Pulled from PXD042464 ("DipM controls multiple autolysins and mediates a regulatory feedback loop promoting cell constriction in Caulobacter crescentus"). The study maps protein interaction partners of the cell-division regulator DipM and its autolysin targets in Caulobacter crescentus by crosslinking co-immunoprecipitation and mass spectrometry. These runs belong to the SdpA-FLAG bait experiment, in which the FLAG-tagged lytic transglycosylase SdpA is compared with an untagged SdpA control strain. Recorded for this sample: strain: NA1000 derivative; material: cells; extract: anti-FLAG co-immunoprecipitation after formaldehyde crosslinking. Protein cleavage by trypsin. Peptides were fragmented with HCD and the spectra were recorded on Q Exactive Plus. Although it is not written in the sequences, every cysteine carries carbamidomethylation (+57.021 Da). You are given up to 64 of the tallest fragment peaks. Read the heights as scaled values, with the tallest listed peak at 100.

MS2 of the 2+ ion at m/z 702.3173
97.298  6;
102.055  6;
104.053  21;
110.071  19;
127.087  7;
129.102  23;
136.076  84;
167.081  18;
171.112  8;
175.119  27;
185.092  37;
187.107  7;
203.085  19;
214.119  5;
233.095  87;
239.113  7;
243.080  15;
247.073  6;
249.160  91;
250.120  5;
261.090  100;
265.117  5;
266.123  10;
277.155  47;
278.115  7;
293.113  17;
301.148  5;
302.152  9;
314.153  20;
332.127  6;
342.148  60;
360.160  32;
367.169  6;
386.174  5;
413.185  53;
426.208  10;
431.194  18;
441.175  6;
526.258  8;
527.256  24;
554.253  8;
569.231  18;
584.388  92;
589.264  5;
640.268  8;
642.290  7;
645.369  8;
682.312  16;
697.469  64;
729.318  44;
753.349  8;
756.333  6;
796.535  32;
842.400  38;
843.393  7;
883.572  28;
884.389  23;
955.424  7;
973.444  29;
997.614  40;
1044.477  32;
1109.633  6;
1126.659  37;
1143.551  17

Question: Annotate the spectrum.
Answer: 426.21 y4, 527.26 y5 +T, 642.29 y6 +D, 729.32 y7 +S, 842.40 y8 +L, 973.44 y9 +M, 1044.48 y10 +A, 1143.55 y11 +V, 261.09 b2 +EM, 360.16 b3 +V, 431.19 b4 +A, 955.42 y9-H2O, 243.08 b2-H2O, 342.15 b3-H2O, 413.19 b4-H2O, 102.06 a1, 233.10 a2, 171.11 VA internal, 203.09 AM internal, 239.11 TH internal, 266.12 HQ internal, 302.15 MVA internal, 441.18 SDTH internal, 104.05 immonium M, 110.07 immonium H

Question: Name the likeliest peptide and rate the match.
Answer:
1. EMVAMLSDTHQAA: 0.99

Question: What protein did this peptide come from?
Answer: Soluble lytic murein transglycosylase SdpA (sdpA, A0A0H3C7P1), residues 224 to 236.

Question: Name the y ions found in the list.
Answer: y4, y5, y6, y7, y8, y9, y10 and y11.

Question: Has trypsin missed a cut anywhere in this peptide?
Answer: It has none.

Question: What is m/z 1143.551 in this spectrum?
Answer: For m/z 1143.551, the assignment is y11: the last 11 residues (VAMLSDTHQAA), charge 1+.